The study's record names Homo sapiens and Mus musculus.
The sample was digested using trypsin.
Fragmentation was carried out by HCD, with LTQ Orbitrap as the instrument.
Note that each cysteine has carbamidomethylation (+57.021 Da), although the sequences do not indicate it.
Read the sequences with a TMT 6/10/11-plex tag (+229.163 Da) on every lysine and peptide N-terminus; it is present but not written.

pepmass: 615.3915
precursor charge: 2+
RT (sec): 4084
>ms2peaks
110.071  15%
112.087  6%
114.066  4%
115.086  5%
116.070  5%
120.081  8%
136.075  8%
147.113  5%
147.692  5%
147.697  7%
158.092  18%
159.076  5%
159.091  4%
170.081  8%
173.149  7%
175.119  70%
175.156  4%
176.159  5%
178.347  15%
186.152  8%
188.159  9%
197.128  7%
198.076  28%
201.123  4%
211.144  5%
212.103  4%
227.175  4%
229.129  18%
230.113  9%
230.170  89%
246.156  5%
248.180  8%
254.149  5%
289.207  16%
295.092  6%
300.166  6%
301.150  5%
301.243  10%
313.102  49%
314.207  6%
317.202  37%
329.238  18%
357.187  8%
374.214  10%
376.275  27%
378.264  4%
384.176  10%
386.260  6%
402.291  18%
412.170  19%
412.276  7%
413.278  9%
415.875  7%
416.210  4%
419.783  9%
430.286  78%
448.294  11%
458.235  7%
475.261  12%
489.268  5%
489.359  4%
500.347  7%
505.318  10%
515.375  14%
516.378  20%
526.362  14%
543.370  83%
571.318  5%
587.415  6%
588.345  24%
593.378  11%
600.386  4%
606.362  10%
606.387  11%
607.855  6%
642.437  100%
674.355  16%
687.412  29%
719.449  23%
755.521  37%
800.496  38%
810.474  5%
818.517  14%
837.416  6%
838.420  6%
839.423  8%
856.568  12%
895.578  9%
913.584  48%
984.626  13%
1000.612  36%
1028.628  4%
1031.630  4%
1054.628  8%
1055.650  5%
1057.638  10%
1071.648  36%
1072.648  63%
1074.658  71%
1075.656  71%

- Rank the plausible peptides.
  SLLVLTGAAR, 99%

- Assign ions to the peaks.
  y_1 (175.119); y_2 (246.156); y_4 (374.214); y_5 (475.261); y_6 (588.345); y_7 (687.412); y_8 (800.496); b_1 (317.202); b_2 (430.286); b_3 (543.370); b_4 (642.437); b_5 (755.521); b_6 (856.568); b_7 (913.584); b_8 (984.626); y_1-NH3 (158.092); y_2-NH3 (229.129); y_3-NH3 (300.166); y_4-NH3 (357.187); y_5-NH3 (458.235); y_6-NH3 (571.318); b_2-H2O (412.276); b_7-H2O (895.578); a_1 (289.207); a_2 (402.291); a_3 (515.375); p-H2O^2 (606.387); TG internal (159.076); TGA-H2O internal (212.103); LL internal (227.175); TGA internal (230.113); TGAA internal (301.150); VLT internal (314.207); immonium R-NH3 (112.087); cleaved tag (230.170)

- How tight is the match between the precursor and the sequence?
  That is an error of -1.8 ppm, since the calculated m/z is 615.3926.

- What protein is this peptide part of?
  Alpha-ketoglutarate-dependent dioxygenase alkB homolog 4 (ALKBH4, Q9NXW9, Homo sapiens), residues 240 to 249 (other genes whose proteins hold it: 1).

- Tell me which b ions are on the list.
  b1, b2, b3, b4, b5, b6, b7 and b8.

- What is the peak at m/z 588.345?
  What appears at m/z 588.345 is y_6, namely the last 6 residues (LTGAAR), charge 1+.